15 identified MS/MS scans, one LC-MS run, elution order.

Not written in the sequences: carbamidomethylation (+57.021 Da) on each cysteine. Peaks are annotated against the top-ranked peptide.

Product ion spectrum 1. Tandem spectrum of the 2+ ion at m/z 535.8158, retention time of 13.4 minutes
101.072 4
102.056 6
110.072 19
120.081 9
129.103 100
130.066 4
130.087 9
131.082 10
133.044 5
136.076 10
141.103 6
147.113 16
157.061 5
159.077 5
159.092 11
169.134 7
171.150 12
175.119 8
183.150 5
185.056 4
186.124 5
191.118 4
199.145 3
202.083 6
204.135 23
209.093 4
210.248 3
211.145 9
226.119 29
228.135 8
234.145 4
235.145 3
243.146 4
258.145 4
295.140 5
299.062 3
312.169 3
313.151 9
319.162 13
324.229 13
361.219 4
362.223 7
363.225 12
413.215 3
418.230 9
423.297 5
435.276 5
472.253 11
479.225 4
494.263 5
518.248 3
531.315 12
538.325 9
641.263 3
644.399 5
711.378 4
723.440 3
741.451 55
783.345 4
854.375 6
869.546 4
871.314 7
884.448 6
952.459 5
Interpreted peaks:
147.113	y1
204.135	y2
319.162	y3
418.230	y4
531.315	y5
644.399	y6
741.451	y7
869.546	y8
435.276	y8²⁺
202.083	b2
129.103	y1-H2O
130.087	y1-NH3
186.124	y2-H2O
723.440	y7-H2O
362.223	y7-H2O²⁺
185.056	b2-NH3
312.169	b3-H2O
313.151	b3-NH3
324.229	int. PIL
423.297	int. PILV
538.325	int. PILVD
Proposed peptide: SNKPILVDGK (0.99)
Mods: none | Molecular formula: C47H83N13O15 | Precursor mass error: +3.6 ppm | Stretches of unproven order: S1-N2

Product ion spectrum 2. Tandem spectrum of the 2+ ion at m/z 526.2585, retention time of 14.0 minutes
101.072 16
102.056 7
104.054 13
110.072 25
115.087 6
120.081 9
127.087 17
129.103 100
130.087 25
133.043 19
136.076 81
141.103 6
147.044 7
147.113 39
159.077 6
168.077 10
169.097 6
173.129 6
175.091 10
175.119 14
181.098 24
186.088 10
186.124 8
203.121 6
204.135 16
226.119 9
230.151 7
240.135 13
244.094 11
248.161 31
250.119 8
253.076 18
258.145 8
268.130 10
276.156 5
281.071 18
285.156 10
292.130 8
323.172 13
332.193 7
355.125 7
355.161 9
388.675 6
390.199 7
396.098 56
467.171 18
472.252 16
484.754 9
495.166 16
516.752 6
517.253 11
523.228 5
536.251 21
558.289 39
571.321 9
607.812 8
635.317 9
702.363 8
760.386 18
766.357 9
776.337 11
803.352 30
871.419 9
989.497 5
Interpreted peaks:
147.113	y1
276.156	y2
760.386	y6
292.130	b2
129.103	y1-H2O
130.087	y1-NH3
258.145	y2-H2O
871.419	y7-NH3
517.253	prec-H2O²⁺
101.072	Q immonium
102.056	E immonium
136.076	Y immonium
Proposed peptide: YQDQLQEK (0.90)
Mods: none | Molecular formula: C45H70N12O17 | Precursor mass error: +4.0 ppm | Stretches of unproven order: Y1-Q2, D3-Q6

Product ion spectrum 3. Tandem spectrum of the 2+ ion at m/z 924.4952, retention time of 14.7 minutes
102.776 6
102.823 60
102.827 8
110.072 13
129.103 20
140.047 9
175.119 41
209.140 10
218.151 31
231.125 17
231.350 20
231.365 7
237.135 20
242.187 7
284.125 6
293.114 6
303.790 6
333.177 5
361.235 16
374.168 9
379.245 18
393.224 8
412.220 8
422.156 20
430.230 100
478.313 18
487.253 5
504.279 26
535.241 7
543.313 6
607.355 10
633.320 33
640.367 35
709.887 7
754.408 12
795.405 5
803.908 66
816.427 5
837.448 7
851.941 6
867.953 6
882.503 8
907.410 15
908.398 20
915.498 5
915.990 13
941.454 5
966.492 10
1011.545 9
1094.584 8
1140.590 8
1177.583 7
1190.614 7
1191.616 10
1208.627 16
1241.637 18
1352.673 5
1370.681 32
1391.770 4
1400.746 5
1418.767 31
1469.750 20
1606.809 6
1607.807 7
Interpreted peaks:
218.151	y2
333.177	y3
430.230	y4
543.313	y5
640.367	y6
754.408	y7
882.503	y8
1011.545	y9
1140.590	y10
1241.637	y11
1370.681	y12
1469.750	y13
1606.809	y14
803.908	y14²⁺
867.953	y15²⁺
242.187	b2
379.245	b3
478.313	b4
607.355	b5
837.448	b7
966.492	b8
1094.584	b9
1208.627	b10
1418.767	b12
709.887	b12²⁺
129.103	y1-H2O
412.220	y4-H2O
1352.673	y12-H2O
361.235	b3-H2O
1190.614	b10-H2O
1400.746	b12-H2O
915.498	prec-H2O²⁺
915.990	prec-NH3²⁺
209.140	int. HV-CO
237.135	int. HV
284.125	int. PDA
110.072	H immonium
1607.807	y14+i
Proposed peptide: LKHVETEEKNPLPDAK (0.99)
Mods: none | Molecular formula: C81H134N22O27 | Precursor mass error: -1.6 ppm | Stretches of unproven order: A15-K16

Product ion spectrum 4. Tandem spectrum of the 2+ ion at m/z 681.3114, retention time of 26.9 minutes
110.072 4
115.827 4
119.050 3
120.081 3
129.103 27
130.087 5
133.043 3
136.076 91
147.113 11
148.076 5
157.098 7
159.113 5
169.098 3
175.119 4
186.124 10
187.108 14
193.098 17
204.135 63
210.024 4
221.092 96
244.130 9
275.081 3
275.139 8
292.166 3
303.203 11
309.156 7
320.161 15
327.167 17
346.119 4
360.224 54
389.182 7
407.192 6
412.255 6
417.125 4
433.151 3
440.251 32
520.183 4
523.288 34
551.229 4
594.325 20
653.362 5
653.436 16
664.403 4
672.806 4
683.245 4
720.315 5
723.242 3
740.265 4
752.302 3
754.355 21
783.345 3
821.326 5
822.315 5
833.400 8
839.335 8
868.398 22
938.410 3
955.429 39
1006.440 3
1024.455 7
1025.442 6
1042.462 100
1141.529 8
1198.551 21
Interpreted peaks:
147.113	y1
204.135	y2
303.203	y3
360.224	y4
523.288	y5
594.325	y6
754.355	y7
868.398	y8
955.429	y9
1042.462	y10
1141.529	y11
1198.551	y12
221.092	b2
320.161	b3
407.192	b4
839.335	b8
129.103	y1-H2O
130.087	y1-NH3
186.124	y2-H2O
187.108	y2-NH3
938.410	y9-NH3
1024.455	y10-H2O
1025.442	y10-NH3
389.182	b4-H2O
821.326	b8-H2O
822.315	b8-NH3
193.098	a2
292.166	a3
157.098	int. GV
244.130	int. GVS
275.081	int. NC
346.119	int. NCA
433.151	int. SNCA
133.043	C(cam) immonium
136.076	Y immonium
Proposed peptide: YGVSSNCAYGVGK (0.99)
Mods: only the fixed ones | Molecular formula: C58H88N16O20S | Precursor mass error: +0.1 ppm | Stretches of unproven order: none

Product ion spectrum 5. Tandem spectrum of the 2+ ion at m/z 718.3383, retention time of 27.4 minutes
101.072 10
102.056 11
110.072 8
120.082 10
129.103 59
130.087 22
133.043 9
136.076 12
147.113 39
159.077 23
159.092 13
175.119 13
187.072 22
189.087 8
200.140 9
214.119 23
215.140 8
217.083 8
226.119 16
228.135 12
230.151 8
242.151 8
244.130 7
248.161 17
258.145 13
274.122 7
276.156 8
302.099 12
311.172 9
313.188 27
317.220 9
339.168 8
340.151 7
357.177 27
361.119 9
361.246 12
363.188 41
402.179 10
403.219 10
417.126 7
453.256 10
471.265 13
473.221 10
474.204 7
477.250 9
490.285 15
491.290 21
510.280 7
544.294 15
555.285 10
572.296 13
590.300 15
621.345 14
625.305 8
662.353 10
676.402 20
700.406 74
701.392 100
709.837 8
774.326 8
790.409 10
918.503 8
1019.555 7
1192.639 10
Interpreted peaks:
147.113	y1
276.156	y2
363.188	y3
662.353	y5
790.409	y6
918.503	y7
1019.555	y8
510.280	y8²⁺
625.305	y10²⁺
187.072	b2
302.099	b3
417.126	b4
774.326	b7
129.103	y1-H2O
130.087	y1-NH3
258.145	y2-H2O
159.077	a2
101.072	Q immonium
102.056	E immonium
159.092	W immonium
Proposed peptide: DADDTKQWISEK (0.99)
Mods: none | Molecular formula: C61H94N16O24 | Precursor mass error: -0.4 ppm | Stretches of unproven order: D1-A2, W8-I9

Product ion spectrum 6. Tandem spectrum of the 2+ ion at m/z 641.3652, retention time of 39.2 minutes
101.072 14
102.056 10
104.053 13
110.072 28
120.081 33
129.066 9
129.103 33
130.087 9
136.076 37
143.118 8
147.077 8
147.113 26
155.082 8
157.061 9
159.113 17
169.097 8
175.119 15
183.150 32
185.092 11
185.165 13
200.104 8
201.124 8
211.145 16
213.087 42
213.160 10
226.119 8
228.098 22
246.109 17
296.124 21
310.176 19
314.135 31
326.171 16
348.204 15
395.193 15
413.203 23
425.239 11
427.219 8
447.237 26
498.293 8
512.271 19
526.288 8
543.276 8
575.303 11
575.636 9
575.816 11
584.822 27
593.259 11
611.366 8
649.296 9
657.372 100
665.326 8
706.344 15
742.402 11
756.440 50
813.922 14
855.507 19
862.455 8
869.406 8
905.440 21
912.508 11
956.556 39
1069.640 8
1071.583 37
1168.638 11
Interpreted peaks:
147.113	y1
310.176	y2
447.237	y3
657.372	y5
756.440	y6
855.507	y7
956.556	y8
1071.583	y9
1168.638	y10
584.822	y10²⁺
211.145	b2
326.171	b3
427.219	b4
526.288	b5
129.103	y1-H2O
130.087	y1-NH3
575.816	y10-H2O²⁺
183.150	a2
498.293	a5
185.092	int. PD-CO
201.124	int. TV
213.087	int. PD
296.124	int. PDT-H2O
314.135	int. PDT
348.204	int. PLH
413.203	int. PDTV
512.271	int. PDTVV
110.072	H immonium
136.076	Y immonium
Proposed peptide: LPDTVVPLHYK (0.99)
Mods: none | Molecular formula: C61H96N14O16 | Precursor mass error: +2.3 ppm | Stretches of unproven order: P7-L8
Probably mixed in: SSAMAQIADMEK, 2+, precursor 641.29. Ions: b3 246.109, y5 593.259, y6 706.344, y8 905.440

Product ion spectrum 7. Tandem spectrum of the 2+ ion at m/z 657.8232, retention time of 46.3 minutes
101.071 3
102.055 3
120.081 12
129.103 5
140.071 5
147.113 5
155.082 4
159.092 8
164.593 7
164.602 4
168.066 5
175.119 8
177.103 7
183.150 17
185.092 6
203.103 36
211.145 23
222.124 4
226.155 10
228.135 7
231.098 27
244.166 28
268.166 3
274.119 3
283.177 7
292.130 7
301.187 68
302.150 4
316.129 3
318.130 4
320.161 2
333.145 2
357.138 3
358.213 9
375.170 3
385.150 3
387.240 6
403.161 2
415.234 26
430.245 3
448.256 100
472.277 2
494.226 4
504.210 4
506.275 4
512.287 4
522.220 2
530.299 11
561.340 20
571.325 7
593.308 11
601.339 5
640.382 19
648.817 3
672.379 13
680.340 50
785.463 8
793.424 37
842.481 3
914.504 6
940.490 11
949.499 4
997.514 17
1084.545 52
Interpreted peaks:
175.119	y1
506.275	y4
593.308	y5
680.340	y6
793.424	y7
940.490	y8
997.514	y9
1084.545	y10
231.098	b2
318.130	b3
522.220	b5
357.138	b4-H2O
504.210	b5-H2O
203.103	a2
494.226	a5
648.817	prec-H2O²⁺
274.119	int. SGF-H2O
292.130	int. SGF
102.055	E immonium
120.081	F immonium
Proposed peptide: TESGFISSSMLR (0.99)
Mods: none | Molecular formula: C55H91N15O20S | Precursor mass error: +2.5 ppm | Stretches of unproven order: T1-E2, S9-L11

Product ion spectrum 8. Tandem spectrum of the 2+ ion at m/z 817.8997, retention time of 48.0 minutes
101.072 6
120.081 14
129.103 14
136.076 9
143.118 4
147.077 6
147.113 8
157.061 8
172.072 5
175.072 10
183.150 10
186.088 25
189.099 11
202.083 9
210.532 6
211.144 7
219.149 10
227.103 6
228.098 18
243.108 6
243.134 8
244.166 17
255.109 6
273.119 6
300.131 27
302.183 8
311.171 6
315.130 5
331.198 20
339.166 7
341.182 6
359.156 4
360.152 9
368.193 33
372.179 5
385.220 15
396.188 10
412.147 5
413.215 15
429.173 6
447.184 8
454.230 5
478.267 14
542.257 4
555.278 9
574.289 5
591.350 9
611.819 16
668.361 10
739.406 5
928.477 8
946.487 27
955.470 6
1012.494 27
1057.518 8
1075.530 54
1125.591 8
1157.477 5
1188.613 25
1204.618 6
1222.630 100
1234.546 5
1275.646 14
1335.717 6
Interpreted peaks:
147.113	y1
244.166	y2
331.198	y3
478.267	y4
591.350	y5
946.487	y8
1075.530	y9
1188.613	y10
1275.646	y11
175.072	b2
360.152	b4
447.184	b5
129.103	y1-H2O
928.477	y8-H2O
1057.518	y9-H2O
157.061	b2-H2O
228.098	b3-H2O
429.173	b5-H2O
542.257	b6-H2O
147.077	a2
255.109	int. SAN-H2O
273.119	int. SAN
372.179	int. LEE
574.289	int. PEIFS
120.081	F immonium
Proposed peptide: SSANSLEEPEIFSPK (0.99)
Mods: none | Molecular formula: C71H111N17O27 | Precursor mass error: +0.8 ppm | Stretches of unproven order: A3-N4, E8-E10
Probably mixed in: GGGQLPLGGTELTSGYK, 2+, precursor 817.92. Ions: b3 172.072, b4 300.131, b5 413.215, y4 454.230, y5 555.278, y6 668.361, y9 955.470, y10 1012.494, y12 1222.630, y13 1335.717

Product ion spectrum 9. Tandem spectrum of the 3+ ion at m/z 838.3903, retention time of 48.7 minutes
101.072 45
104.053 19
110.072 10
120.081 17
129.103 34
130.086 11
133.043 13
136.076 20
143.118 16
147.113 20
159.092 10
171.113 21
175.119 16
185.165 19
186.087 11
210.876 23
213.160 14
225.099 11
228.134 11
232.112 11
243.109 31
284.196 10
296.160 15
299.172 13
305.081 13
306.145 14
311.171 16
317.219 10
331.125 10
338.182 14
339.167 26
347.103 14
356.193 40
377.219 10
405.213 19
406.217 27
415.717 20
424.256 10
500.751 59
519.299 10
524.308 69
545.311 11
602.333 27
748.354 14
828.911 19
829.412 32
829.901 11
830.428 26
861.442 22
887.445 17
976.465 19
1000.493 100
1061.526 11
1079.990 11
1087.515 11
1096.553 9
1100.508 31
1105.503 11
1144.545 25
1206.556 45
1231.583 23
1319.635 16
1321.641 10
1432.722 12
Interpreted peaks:
147.113	y1
317.219	y3
545.311	y5
602.333	y6
830.428	y8
415.717	y8²⁺
887.445	y9
1000.493	y10
500.751	y10²⁺
1087.515	y11
1144.545	y12
1231.583	y13
171.113	b2
299.172	b3
356.193	b4
129.103	y1-H2O
130.086	y1-NH3
338.182	b4-H2O
339.167	b4-NH3
143.118	a2
101.072	Q immonium
104.053	M immonium
Proposed peptide: GLQGPPGTAGQNGM[+15.9949]SGSP[+15.9949]GPMGPMGLK (0.95)
Mods: oxidation on M14 and oxidation on P18 | Molecular formula: C103H169N31O36S3 | Precursor mass error: -0.7 ppm | Stretches of unproven order: G1-L2, P5-M14, P20-M21, P23-M24, G25-L26

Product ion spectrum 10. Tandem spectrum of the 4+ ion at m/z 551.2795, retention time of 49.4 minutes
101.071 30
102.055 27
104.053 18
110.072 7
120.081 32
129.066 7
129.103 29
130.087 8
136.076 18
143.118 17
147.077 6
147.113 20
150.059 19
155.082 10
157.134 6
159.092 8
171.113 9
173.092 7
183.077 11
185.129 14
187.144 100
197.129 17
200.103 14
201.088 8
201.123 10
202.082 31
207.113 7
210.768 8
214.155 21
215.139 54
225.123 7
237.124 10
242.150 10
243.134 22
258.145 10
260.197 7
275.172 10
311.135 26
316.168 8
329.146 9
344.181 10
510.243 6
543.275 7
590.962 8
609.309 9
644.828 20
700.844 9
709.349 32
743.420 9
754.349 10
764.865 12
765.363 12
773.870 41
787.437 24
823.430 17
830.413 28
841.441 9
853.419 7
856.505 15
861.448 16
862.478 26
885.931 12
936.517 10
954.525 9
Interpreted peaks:
147.113	y1
275.172	y2
609.309	y10²⁺
644.828	y11²⁺
709.349	y12²⁺
773.870	y13²⁺
830.413	y14²⁺
215.139	b2
344.181	b3
543.275	b5
129.103	y1-H2O
130.087	y1-NH3
258.145	y2-NH3
764.865	y13-H2O²⁺
765.363	y13-NH3²⁺
885.931	y15-NH3²⁺
197.129	b2-H2O
187.144	a2
311.135	int. EAQ-H2O
329.146	int. EAQ
101.071	Q immonium
102.055	E immonium
Proposed peptide: TLEAQLEEAEERAEKAEQK (0.99)
Mods: none | Molecular formula: C91H152N26O37 | Precursor mass error: +3.5 ppm | Stretches of unproven order: T1-L2, A4-Q5, E10-E17

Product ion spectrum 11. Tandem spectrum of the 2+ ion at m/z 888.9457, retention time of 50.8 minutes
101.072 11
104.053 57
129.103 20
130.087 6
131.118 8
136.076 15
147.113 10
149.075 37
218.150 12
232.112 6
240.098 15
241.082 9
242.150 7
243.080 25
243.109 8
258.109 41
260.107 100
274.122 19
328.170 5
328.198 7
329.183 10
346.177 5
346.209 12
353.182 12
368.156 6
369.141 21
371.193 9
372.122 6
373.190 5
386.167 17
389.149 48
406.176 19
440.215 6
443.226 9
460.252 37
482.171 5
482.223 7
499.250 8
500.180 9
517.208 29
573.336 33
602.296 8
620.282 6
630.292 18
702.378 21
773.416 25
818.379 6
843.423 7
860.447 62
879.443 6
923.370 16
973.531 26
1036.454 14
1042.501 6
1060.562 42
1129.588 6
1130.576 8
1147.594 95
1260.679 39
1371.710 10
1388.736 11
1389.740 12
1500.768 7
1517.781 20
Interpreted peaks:
147.113	y1
218.150	y2
346.209	y3
460.252	y4
573.336	y5
702.378	y6
773.416	y7
860.447	y8
973.531	y9
1060.562	y10
1147.594	y11
1260.679	y12
1388.736	y13
1517.781	y14
260.107	b2
389.149	b3
517.208	b4
630.292	b5
129.103	y1-H2O
130.087	y1-NH3
328.198	y3-H2O
329.183	y3-NH3
443.226	y4-NH3
843.423	y8-NH3
1129.588	y11-H2O
1130.576	y11-NH3
1371.710	y13-NH3
1500.768	y14-NH3
243.080	b2-NH3
372.122	b3-NH3
500.180	b4-NH3
232.112	a2
602.296	a5
240.098	int. QE-H2O
242.150	int. QL
243.109	int. NQ
258.109	int. QE
353.182	int. EQL-H2O
368.156	int. QEQ-H2O
371.193	int. EQL
386.167	int. QEQ
499.250	int. QEQL
101.072	Q immonium
104.053	M immonium
1389.740	y13+i
Proposed peptide: MQEQLSSLSAELNQAK (0.99)
Mods: none | Molecular formula: C73H125N21O28S | Precursor mass error: +2.5 ppm | Stretches of unproven order: M1-Q2

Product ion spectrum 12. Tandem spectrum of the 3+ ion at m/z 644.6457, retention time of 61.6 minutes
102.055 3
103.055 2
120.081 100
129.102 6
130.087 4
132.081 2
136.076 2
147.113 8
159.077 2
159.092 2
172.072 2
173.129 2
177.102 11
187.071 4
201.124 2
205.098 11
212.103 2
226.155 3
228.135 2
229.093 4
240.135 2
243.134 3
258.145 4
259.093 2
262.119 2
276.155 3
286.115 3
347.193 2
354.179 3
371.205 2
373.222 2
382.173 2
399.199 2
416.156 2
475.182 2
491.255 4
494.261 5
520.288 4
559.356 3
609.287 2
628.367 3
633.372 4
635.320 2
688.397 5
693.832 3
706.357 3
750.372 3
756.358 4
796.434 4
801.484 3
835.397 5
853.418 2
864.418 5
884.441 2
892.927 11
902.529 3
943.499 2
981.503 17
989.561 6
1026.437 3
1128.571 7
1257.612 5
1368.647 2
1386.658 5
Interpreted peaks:
147.113	y1
276.155	y2
347.193	y3
494.261	y4
609.287	y5
756.358	y6
981.503	y8
491.255	y8²⁺
1128.571	y9
1257.612	y10
1386.658	y11
693.832	y11²⁺
750.372	y12²⁺
864.418	y15²⁺
892.927	y16²⁺
205.098	b2
262.119	b3
129.102	y1-H2O
130.087	y1-NH3
258.145	y2-H2O
1368.647	y11-H2O
416.156	b5-NH3
177.102	a2
172.072	int. GN
226.155	int. PK
228.135	int. NL
229.093	int. GGN
243.134	int. LE
259.093	int. EE
286.115	int. GGGN
373.222	int. FPK
520.288	int. FPKF
635.320	int. PKFDF
706.357	int. PKFDFA
102.055	E immonium
120.081	F immonium
Proposed peptide: FGGGNLEEFPKFDFAEK (0.99)
Mods: none | Molecular formula: C91H126N20O27 | Precursor mass error: +2.7 ppm | Stretches of unproven order: G4-N5, P10-K11

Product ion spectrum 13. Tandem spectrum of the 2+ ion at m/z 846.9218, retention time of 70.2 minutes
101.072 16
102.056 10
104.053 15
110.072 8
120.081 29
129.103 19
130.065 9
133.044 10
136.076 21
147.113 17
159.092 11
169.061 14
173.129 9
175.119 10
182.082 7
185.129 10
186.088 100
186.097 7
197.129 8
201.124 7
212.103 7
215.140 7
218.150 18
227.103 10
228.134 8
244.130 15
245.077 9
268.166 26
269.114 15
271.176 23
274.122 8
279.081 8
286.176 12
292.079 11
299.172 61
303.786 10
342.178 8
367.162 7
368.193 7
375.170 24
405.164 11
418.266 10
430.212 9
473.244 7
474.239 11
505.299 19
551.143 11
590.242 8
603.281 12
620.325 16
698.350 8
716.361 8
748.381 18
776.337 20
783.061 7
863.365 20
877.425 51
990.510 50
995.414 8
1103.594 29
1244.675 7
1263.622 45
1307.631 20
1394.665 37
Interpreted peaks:
147.113	y1
218.150	y2
418.266	y4
505.299	y5
620.325	y6
748.381	y7
877.425	y8
990.510	y9
1103.594	y10
1263.622	y11
1394.665	y12
186.088	b2
299.172	b3
430.212	b4
590.242	b5
129.103	y1-H2O
201.124	y2-NH3
169.061	b2-NH3
271.176	a3
185.129	int. LA
228.134	int. NI
274.122	int. CL
292.079	int. MC
405.164	int. IMC
101.072	Q immonium
102.056	E immonium
104.053	M immonium
133.044	C(cam) immonium
Proposed peptide: ANIMCLLEQDSSLAK (0.99)
Mods: only the fixed ones | Molecular formula: C70H121N19O25S2 | Precursor mass error: +4.0 ppm | Stretches of unproven order: A1-N2, S12-L13

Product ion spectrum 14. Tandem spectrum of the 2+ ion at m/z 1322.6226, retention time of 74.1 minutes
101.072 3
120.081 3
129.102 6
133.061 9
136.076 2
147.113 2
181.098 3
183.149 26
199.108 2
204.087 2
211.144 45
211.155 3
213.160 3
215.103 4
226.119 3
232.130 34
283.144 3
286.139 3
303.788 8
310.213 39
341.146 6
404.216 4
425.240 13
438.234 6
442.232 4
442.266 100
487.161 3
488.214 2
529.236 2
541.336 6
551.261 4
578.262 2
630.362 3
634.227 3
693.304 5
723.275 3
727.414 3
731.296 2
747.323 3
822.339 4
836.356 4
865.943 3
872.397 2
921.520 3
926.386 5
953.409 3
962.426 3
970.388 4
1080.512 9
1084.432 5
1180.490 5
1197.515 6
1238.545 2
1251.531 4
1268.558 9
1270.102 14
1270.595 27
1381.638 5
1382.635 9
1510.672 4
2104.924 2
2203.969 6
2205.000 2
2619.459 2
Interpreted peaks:
133.061	y1
232.130	y2
442.266	y4
541.336	y5
578.262	b6
970.388	b9
1084.432	b10
1197.515	b11
1268.558	b12
1381.638	b13
1510.672	b14
215.103	y2-NH3
425.240	y4-NH3
1180.490	b11-NH3
1251.531	b12-NH3
747.323	b14-NH3²⁺
183.149	int. PI-CO
211.144	int. PI
213.160	int. IV
310.213	int. VPI
120.081	F immonium
136.076	Y immonium
1382.635	b13+i
Proposed peptide: YDGGKGNDYNLAIESGCAFAVPIVN (0.90)
Mods: only the fixed ones | Molecular formula: C116H174N30O39S | Precursor mass error: +1.2 ppm | Stretches of unproven order: Y1-G6, N7-Y9, S15-A20, P22-I23

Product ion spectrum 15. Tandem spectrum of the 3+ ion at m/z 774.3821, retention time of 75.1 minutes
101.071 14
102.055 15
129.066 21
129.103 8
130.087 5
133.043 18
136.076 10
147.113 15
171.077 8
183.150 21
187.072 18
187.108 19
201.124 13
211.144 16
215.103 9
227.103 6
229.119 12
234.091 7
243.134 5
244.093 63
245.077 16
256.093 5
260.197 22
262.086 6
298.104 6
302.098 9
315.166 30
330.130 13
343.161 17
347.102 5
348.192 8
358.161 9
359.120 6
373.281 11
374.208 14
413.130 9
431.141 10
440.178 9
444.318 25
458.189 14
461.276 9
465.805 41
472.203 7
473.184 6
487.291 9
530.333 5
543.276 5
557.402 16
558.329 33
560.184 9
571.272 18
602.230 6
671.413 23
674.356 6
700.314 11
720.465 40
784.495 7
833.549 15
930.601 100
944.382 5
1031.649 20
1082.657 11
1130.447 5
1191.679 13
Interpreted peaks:
147.113	y1
260.197	y2
373.281	y3
444.318	y4
557.402	y5
720.465	y6
833.549	y7
930.601	y8
465.805	y8²⁺
1031.649	y9
1191.679	y10
129.066	b2
244.093	b3
343.161	b4
458.189	b5
571.272	b6
700.314	b7
944.382	b9
1130.447	b11
129.103	y1-H2O
130.087	y1-NH3
440.178	b5-H2O
101.071	a2
315.166	a4
543.276	a6
183.150	int. PL-CO
187.072	int. AD
187.108	int. DV-CO
201.124	int. DL-CO
211.144	int. PL
215.103	int. DV
229.119	int. DL
234.091	int. CT-CO
243.134	int. LE
245.077	int. ED
262.086	int. CT
302.098	int. DEG
330.130	int. DVD
347.102	int. GEC
348.192	int. YIA
358.161	int. DLE
374.208	int. PLY
431.141	int. EDEG
461.276	int. LYIA
473.184	int. DLED
487.291	int. PLYI
558.329	int. PLYIA
671.413	int. PLYIAI
102.055	E immonium
133.043	C(cam) immonium
136.076	Y immonium
Proposed peptide: GADVDLEDEGECTPLYIAILK (0.99)
Mods: only the fixed ones | Molecular formula: C101H161N23O37S | Precursor mass error: +4.3 ppm | Stretches of unproven order: G1-A2, D8-E9, G10-E11

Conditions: Sampled organism(s): Actinia fragacea. The sample: extract: SDT buffer protein extract, trypsin digest. Proteins were cut into peptides with trypsin. Spectra were acquired by HCD fragmentation; the instrument was Q Exactive HF.